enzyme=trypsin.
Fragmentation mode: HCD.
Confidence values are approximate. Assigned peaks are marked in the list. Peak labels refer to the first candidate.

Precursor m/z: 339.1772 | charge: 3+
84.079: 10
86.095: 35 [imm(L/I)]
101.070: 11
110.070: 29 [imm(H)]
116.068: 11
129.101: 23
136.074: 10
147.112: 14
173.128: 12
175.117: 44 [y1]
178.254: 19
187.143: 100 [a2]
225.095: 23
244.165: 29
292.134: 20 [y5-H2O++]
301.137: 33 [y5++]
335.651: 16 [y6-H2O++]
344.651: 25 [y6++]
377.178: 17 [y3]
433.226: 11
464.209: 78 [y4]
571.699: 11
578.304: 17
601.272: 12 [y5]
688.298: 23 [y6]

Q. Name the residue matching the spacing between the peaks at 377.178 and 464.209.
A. It works out to 87.031, which fits serine (S) (residue mass 87.032).

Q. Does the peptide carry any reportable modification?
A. The answer is no.

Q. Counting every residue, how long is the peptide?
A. It contains 9 residues.

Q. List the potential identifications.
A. TILSHSSDR
Probability: 99%

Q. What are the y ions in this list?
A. y1, y3, y4, y5 and y6.

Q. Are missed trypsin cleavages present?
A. None present.

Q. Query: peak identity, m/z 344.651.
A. m/z 344.651 represents y6++, namely the last 6 residues (SHSSDR), charge 2+.

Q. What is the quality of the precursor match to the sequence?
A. From the calculated m/z, 339.1771, an error of +0.3 ppm follows.